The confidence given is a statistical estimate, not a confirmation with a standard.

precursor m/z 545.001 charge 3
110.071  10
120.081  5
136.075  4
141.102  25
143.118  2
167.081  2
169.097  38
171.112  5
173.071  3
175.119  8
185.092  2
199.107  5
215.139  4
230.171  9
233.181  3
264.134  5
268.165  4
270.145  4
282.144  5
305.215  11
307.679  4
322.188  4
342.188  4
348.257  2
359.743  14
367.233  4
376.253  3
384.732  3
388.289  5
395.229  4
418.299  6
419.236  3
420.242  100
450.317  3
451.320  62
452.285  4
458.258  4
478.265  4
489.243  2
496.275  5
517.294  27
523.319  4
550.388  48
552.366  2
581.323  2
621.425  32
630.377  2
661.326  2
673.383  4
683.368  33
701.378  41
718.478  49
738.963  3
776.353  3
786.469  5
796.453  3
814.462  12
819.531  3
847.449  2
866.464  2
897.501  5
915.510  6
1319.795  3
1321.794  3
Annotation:
* 451.320 = y1
* 550.388 = y2
* 621.425 = y3
* 718.478 = y4
* 359.743 = y4^2+
* 819.531 = y5
* 420.242 = b1
* 517.294 = b2
* 701.378 = b4
* 814.462 = b5
* 915.510 = b6
* 683.368 = b4-H2O
* 796.453 = b5-H2O
* 897.501 = b6-H2O
* 673.383 = a4
* 786.469 = a5
* 141.102 = internal-PA-CO
* 143.118 = internal-AV-CO
* 167.081 = internal-PS-H2O
* 169.097 = internal-PA
* 171.112 = internal-AV
* 185.092 = internal-PS
* 199.107 = internal-TP
* 215.139 = internal-IT
* 264.134 = internal-PPS-H2O
* 268.165 = internal-PAV
* 270.145 = internal-TPA
* 282.144 = internal-PPS
* 395.229 = internal-PPSI
* 496.275 = internal-PPSIT
* 305.215 = cleaved tag
Top hit: (+304.21)-DPPSITPAVK(+304.21)
Assignment confidence: 99%
Source protein: Chromatin assembly factor 1 subunit B (CHAF1B, Q13112)
Protein's organism: Homo sapiens
Precursor neutral mass: 1631.981 Da
Stretches of unproven order: P3-S4

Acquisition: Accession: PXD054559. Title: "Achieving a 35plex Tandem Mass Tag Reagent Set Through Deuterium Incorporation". Sample source (organism): Homo sapiens. Conditions of this sample: material: cells. The protease here was trypsin. Fragment ions were generated by HCD.